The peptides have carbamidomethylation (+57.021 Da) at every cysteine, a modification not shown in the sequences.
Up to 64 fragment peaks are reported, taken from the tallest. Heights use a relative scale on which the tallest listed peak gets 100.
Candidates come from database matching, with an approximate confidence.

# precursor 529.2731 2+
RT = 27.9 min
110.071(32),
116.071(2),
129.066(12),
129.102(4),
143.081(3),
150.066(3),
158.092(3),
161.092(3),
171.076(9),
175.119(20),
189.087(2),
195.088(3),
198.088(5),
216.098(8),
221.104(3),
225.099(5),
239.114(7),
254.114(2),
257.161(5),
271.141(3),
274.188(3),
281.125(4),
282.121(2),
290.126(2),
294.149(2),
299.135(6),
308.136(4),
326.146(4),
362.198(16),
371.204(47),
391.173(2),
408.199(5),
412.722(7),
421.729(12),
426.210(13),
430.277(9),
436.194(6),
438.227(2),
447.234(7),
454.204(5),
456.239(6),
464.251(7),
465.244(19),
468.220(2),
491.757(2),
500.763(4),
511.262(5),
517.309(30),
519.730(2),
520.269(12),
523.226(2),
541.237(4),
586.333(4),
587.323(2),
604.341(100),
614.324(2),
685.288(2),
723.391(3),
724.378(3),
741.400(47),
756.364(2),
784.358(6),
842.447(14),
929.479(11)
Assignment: GASTHSSGVVR (prob. 99%)
Molecular formula: C42H72N16O16
Calculated mass: 1056.5312 Da
Precursor mass error: +0.4 ppm
Share of listed intensity explained: 89%
Observed mass: 1056.532 Da
Peptide ends: one end was not made by the enzyme
Residues whose order the peaks leave open: none
Assignments:
110.071(32) <Imm-H>,
116.071(2) <n/a>,
129.066(12) <b2>,
129.102(4) <n/a>,
143.081(3) <n/a>,
150.066(3) <n/a>,
158.092(3) <y1-NH3>,
161.092(3) <int(ST-CO)>,
171.076(9) <int(ST-H2O)>,
175.119(20) <y1>,
189.087(2) <int(ST)>,
195.088(3) <n/a>,
198.088(5) <b3-H2O>,
216.098(8) <b3>,
221.104(3) <int(TH-H2O)>,
225.099(5) <int(HS)>,
239.114(7) <int(TH)>,
254.114(2) <n/a>,
257.161(5) <y2-NH3>,
271.141(3) <n/a>,
274.188(3) <y2>,
281.125(4) <n/a>,
282.121(2) <n/a>,
290.126(2) <n/a>,
294.149(2) <n/a>,
299.135(6) <b4-H2O>,
308.136(4) <int(STH-H2O)>,
326.146(4) <int(STH)>,
362.198(16) <y7-H2O++>,
371.204(47) <y7++>,
391.173(2) <n/a>,
408.199(5) <n/a>,
412.722(7) <y8-H2O++>,
421.729(12) <y8++>,
426.210(13) <a5>,
430.277(9) <y4>,
436.194(6) <b5-H2O>,
438.227(2) <n/a>,
447.234(7) <n/a>,
454.204(5) <b5>,
456.239(6) <y9-H2O++>,
464.251(7) <n/a>,
465.244(19) <y9++>,
468.220(2) <n/a>,
491.757(2) <y10-H2O++>,
500.763(4) <y10++>,
511.262(5) <n/a>,
517.309(30) <y5>,
519.730(2) <n/a>,
520.269(12) <precursor-H2O++>,
523.226(2) <b6-H2O>,
541.237(4) <b6>,
586.333(4) <y6-H2O>,
587.323(2) <n/a>,
604.341(100) <y6>,
614.324(2) <n/a>,
685.288(2) <b8>,
723.391(3) <y7-H2O>,
724.378(3) <y7-NH3>,
741.400(47) <y7>,
756.364(2) <a9>,
784.358(6) <b9>,
842.447(14) <y8>,
929.479(11) <y9>

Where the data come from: enzyme=trypsin. Spectra from Orbitrap Exploris 480, fragmentation method HCD.